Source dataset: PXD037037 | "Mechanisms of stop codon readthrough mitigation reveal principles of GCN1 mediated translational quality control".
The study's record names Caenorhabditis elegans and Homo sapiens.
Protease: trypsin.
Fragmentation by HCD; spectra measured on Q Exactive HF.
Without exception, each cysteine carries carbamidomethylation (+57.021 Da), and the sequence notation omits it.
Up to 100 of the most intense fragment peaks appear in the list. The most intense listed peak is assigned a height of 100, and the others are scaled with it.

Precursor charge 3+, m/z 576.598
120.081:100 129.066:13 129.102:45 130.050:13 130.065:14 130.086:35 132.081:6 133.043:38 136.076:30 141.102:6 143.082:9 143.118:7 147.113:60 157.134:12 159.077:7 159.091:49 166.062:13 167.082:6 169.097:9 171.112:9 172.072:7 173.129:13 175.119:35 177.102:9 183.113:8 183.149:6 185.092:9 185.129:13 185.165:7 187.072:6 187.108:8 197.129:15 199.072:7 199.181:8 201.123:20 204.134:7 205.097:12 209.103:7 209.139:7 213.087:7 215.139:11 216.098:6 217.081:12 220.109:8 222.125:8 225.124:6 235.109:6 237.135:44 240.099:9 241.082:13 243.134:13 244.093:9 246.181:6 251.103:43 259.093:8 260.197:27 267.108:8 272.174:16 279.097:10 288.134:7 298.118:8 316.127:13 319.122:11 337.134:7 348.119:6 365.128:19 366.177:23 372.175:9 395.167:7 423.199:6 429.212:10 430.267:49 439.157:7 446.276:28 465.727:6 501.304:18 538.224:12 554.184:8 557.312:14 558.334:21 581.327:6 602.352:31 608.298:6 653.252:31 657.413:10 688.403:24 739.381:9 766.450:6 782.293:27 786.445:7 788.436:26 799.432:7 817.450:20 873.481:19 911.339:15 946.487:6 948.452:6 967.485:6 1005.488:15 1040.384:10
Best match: VHEGDDEEEIEWIK
Assignment confidence: firm
Chemical formula: C75H110N18O29; Share of listed intensity explained: 34%; Protein match: Palmitoyltransferase (dhhc-6, G5EFD8); Observed mass: 1726.772 Da; Residues whose order the peaks leave open: V1-H2, I10-E11
Fragment matches: y1-18 = 129.102 | y1-17 = 130.086 | y1 = 147.113 | W immonium = 159.091 | a2 = 209.139 | b2 = 237.135 | y2 = 260.197 | b3 = 366.177 | internal-EEI = 372.175 | b4 = 423.199 | internal-IEW = 429.212 | internal-HEGD = 439.157 | y3 = 446.276 | b5 = 538.224 | y4-18 = 557.312 | b6 = 653.252 | y5 = 688.403 | b7 = 782.293 | y6-18 = 799.432 | y6 = 817.450 | b8 = 911.339 | y7 = 946.487 | b9 = 1040.384